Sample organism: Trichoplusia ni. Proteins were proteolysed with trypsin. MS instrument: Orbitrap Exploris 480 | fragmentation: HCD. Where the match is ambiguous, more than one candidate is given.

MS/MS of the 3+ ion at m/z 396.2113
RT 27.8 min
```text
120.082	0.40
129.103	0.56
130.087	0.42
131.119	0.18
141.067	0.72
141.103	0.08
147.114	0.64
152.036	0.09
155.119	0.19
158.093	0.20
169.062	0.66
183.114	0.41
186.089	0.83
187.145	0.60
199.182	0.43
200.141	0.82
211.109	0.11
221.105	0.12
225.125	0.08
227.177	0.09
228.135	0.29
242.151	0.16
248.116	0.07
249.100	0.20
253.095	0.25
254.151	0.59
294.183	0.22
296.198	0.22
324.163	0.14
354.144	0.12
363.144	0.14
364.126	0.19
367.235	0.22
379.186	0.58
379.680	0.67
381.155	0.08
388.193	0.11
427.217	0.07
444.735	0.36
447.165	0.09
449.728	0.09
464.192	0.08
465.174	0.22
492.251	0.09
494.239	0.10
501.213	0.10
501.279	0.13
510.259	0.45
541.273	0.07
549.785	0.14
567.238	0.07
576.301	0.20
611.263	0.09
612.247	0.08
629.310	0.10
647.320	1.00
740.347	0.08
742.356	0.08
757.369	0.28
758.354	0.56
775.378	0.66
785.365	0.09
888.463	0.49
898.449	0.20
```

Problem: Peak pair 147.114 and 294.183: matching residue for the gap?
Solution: Here the gap is 147.069, a match for phenylalanine (F) with its residue mass of 147.068.

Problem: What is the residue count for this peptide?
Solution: Number of residues: 10.

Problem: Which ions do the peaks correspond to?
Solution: 147.114 y1 | 294.183 y2 | 510.259 y4 | 647.320 y5 | 324.163 y5²⁺ | 775.378 y6 | 388.193 y6²⁺ | 888.463 y7 | 444.735 y7²⁺ | 501.279 y8²⁺ | 186.089 b2 | 129.103 y1-H2O | 130.087 y1-NH3 | 492.251 y4-H2O | 629.310 y5-H2O | 757.369 y6-H2O | 758.354 y6-NH3 | 379.186 y6-H2O²⁺ | 379.680 y6-NH3²⁺ | 549.785 y9-NH3²⁺ | 169.062 b2-NH3 | 158.093 a2 | 199.182 internal II-CO | 200.141 internal NI-CO | 227.177 internal II | 228.135 internal NI | 242.151 internal IQ | 253.095 internal HD | 354.144 internal HDT | 381.155 internal QHD | 494.239 internal IQHD | 501.213 internal HDTF | 120.082 F immonium

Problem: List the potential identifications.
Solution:
* ANIIQHDTFK (0.99)

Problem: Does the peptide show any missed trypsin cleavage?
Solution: None present.

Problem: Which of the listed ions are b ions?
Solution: b2.

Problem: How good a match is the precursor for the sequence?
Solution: The calculated m/z is 396.2120, so the error is -1.8 ppm.